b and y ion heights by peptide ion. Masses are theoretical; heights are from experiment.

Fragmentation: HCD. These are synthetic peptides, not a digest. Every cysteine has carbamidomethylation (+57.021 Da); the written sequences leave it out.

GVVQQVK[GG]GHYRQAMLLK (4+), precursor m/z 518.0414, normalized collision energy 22
147.113 | 30 y1
157.097 | 110 b2
256.166 | 50 b3
486.938 | 40 y11 3+
511.794 | 10 y8 2+
519.961 | 60 y12 3+
562.647 | 100 y13 3+
605.333 | 310 y14 3+
608.835 | 40 y10 2+
611.351 | 10 b6
638.356 | 999 y15 3+
729.904 | 30 y11 2+
779.438 | 30 y12 2+
843.467 | 60 y13 2+
905.481 | 10 b15 2+

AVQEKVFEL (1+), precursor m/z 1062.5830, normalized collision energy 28
171.113 | 30 b2
299.171 | 220 b3
428.214 | 320 b4
556.309 | 260 b5
635.376 | 160 y5
655.377 | 999 b6
764.419 | 90 y6
802.446 | 420 b7
892.477 | 60 y7
931.488 | 360 b8

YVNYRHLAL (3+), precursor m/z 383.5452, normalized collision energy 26
132.102 | 440 y1
203.139 | 290 y2
263.139 | 110 b2
348.677 | 30 b5 2+
377.182 | 30 b3
386.727 | 40 y6 2+
417.206 | 669 b6 2+
443.748 | 639 y7 2+
453.282 | 20 y4
473.748 | 220 b7 2+
493.283 | 999 y8 2+
509.267 | 130 b8 2+
609.383 | 90 y5
696.346 | 150 b5
772.446 | 160 y6
833.405 | 450 b6
886.489 | 140 y7

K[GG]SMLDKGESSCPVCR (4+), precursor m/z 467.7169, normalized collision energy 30
175.119 | 60 y1
266.139 | 240 y4 2+
330.177 | 40 b2
335.150 | 180 y2
346.154 | 20 y5 2+
434.218 | 150 y3
461.218 | 70 b3
502.247 | 60 b8 2+
531.271 | 999 y4
545.763 | 90 b9 2+
574.302 | 50 b4
589.280 | 90 b10 2+
590.266 | 10 y10 2+
647.779 | 10 y11 2+
669.295 | 30 b11 2+
689.329 | 40 b5
691.301 | 40 y5
813.358 | 10 y14 2+
1003.488 | 20 b8

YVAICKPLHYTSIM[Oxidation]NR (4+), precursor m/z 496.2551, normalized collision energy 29
175.119 | 60 y1
263.139 | 230 b2
275.144 | 20 y4 2+
289.162 | 60 y2
318.660 | 40 y5 2+
334.176 | 90 b3
369.184 | 30 y6 2+
436.197 | 230 y3
447.260 | 20 b4
450.716 | 60 y7 2+
512.587 | 140 y12 3+
519.245 | 110 y8 2+
541.794 | 80 b9 2+
549.281 | 90 y4
550.281 | 180 y13 3+
573.961 | 999 y14 3+
606.983 | 380 y15 3+
623.326 | 20 b10 2+
624.314 | 290 y10 2+
636.313 | 360 y5
673.850 | 20 b11 2+
688.361 | 190 y11 2+
717.366 | 50 b12 2+
737.361 | 330 y6
768.377 | 609 y12 2+
824.919 | 110 y13 2+
860.437 | 60 y14 2+
900.424 | 230 y7
1037.483 | 40 y8
1247.620 | 30 y10

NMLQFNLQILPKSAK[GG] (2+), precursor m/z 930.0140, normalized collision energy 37
246.091 | 270 b2
261.156 | 60 y1
359.175 | 290 b3
487.233 | 20 b4
547.320 | 70 y4
644.373 | 999 y5
757.457 | 260 y6
861.429 | 30 b7
870.541 | 110 y7
998.599 | 60 y8
1111.683 | 30 y9
1225.726 | 50 y10
1372.795 | 50 y11

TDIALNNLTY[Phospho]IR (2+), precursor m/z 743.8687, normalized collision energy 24
175.119 | 110 y1
217.082 | 130 b2
288.203 | 150 y2
330.166 | 430 b3
401.203 | 569 b4
487.229 | 20 y7 2+
514.287 | 290 b5
531.233 | 230 y3
543.771 | 70 y8 2+
579.289 | 130 y9 2+
628.330 | 80 b6
632.280 | 470 y4
635.831 | 340 y10 2+
742.373 | 90 b7
745.364 | 280 y5
855.457 | 90 b8
859.407 | 410 y6
973.450 | 999 y7
1086.534 | 569 y8
1157.571 | 480 y9
1199.534 | 20 b10
1270.656 | 30 y10
1312.618 | 20 b11

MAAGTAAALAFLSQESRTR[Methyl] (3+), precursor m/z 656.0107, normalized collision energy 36
189.135 | 110 y1
203.085 | 340 b2
274.122 | 100 b3
290.182 | 10 y2
495.770 | 20 y8 2+
533.315 | 40 y4
569.304 | 100 y9 2+
604.823 | 150 y10 2+
661.365 | 160 y11 2+
662.358 | 10 y5
696.883 | 290 y12 2+
732.402 | 450 y13 2+
767.920 | 410 y14 2+
790.417 | 20 y6
818.444 | 200 y15 2+
829.424 | 10 b10
846.955 | 649 y16 2+
877.449 | 60 y7
882.474 | 999 y17 2+
917.992 | 430 y18 2+
1137.601 | 40 y9
1208.638 | 50 y10
1304.667 | 20 b14

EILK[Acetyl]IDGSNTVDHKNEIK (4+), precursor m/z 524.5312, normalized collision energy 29
147.113 | 200 y1
243.134 | 150 b2
260.197 | 280 y2
384.722 | 260 y6 2+
442.235 | 110 y7 2+
486.239 | 30 y13 3+
491.769 | 210 y8 2+
503.282 | 110 y4
523.934 | 20 y14 3+
526.324 | 200 b4
542.293 | 360 y9 2+
557.293 | 20 b10 2+
569.628 | 20 b15 3+
580.636 | 110 y15 3+
599.315 | 490 y10 2+
618.330 | 110 y16 3+
631.377 | 80 y5
642.831 | 290 y11 2+
671.341 | 859 y12 2+
728.855 | 999 y13 2+
768.436 | 170 y6
785.397 | 250 y14 2+
870.450 | 20 y15 2+
883.463 | 180 y7
982.532 | 60 y8
983.534 | 30 y17 2+

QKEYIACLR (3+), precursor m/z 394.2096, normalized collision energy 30
175.119 | 220 y1
224.620 | 20 y3 2+
257.161 | 20 b2
260.139 | 20 y4 2+
288.203 | 160 y2
386.203 | 40 b3
448.234 | 519 y3
519.271 | 999 y4
549.267 | 80 b4
632.355 | 80 y5
795.418 | 40 y6
924.461 | 20 y7

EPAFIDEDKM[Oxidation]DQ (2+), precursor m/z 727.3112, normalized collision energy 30
147.076 | 999 y1
227.103 | 80 b2
262.103 | 120 y2
298.140 | 100 b3
409.139 | 90 y3
445.208 | 120 b4
537.234 | 130 y4
558.292 | 60 b5
578.745 | 40 y9 2+
652.261 | 220 y5
662.790 | 80 y11 2+
673.319 | 30 b6
781.303 | 240 y6
896.330 | 989 y7
1009.414 | 549 y8
1156.483 | 150 y9
1227.520 | 110 y10

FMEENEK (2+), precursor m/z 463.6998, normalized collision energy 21
147.113 | 20 y1
279.116 | 250 b2
390.166 | 40 y6 2+
408.159 | 30 b3
519.241 | 90 y4
648.284 | 999 y5
779.324 | 290 y6

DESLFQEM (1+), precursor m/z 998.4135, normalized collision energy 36
150.058 | 410 y1
245.077 | 688 b2
279.101 | 65 y2
332.109 | 999 b3
407.159 | 82 y3
445.193 | 229 b4
592.261 | 82 b5
849.362 | 16 b7

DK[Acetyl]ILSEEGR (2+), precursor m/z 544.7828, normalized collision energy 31
175.119 | 20 y1
232.140 | 80 y2
286.140 | 829 b2
361.183 | 70 y3
399.224 | 240 b3
487.269 | 10 y8 2+
490.226 | 70 y4
512.308 | 20 b4
577.258 | 490 y5
690.342 | 999 y6
803.426 | 849 y7